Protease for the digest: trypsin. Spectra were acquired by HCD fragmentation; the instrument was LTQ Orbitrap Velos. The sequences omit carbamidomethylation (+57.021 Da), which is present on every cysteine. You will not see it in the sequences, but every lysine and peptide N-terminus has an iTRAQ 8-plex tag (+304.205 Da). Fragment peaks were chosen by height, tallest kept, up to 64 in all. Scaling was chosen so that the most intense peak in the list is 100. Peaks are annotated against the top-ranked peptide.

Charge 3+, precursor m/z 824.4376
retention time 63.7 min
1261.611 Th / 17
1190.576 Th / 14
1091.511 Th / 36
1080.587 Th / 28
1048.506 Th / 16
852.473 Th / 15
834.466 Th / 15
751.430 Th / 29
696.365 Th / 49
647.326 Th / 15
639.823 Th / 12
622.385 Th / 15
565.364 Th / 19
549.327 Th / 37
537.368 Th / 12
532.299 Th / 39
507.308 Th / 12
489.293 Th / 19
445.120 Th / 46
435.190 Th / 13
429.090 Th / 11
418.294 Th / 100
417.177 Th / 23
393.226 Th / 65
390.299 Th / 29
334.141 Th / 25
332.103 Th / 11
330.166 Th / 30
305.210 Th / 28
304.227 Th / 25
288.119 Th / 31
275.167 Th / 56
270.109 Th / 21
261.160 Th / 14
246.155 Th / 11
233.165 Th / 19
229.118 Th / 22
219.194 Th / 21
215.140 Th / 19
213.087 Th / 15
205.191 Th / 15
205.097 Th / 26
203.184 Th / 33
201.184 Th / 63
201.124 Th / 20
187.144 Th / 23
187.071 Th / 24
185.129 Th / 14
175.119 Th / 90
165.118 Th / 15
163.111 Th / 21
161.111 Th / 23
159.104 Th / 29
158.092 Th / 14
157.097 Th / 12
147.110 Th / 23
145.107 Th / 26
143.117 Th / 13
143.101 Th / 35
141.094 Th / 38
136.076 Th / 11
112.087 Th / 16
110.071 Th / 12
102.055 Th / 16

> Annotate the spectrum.
  175.119 y1
  246.155 y2
  393.226 y3
  549.327 y4
  275.167 y4++
  639.823 y11++
  696.365 y12++
  418.294 b1
  565.364 b2
  622.385 b3
  751.430 b4
  852.473 b5
  1080.587 b7
  158.092 y1-NH3
  532.299 y4-NH3
  647.326 y5-NH3
  1091.511 y9-NH3
  1190.576 y10-NH3
  1261.611 y11-NH3
  834.466 b5-H2O
  390.299 a1
  537.368 a2
  157.097 int(VG)
  185.129 int(IA)
  187.071 int(GE)
  187.144 int(TI-CO)
  201.124 int(ID-CO)
  205.097 int(FG)
  215.140 int(TI)
  229.118 int(ID)
  270.109 int(GET-H2O)
  288.119 int(GET)
  330.166 int(TID)
  332.103 int(GNC)
  334.141 int(FGE)
  435.190 int(FGET)
  102.055 immonium E
  112.087 immonium R-NH3
  305.210 tag ion

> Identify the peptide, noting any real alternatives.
{"IFGETIDIAVGNCLDRFAR": 0.99}

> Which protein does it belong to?
tRNA N6-adenosine threonylcarbamoyltransferase (Osgep, Q9WVS2, Rattus norvegicus), residues 148 to 166.

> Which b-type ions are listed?
b1, b2, b3, b4, b5 and b7.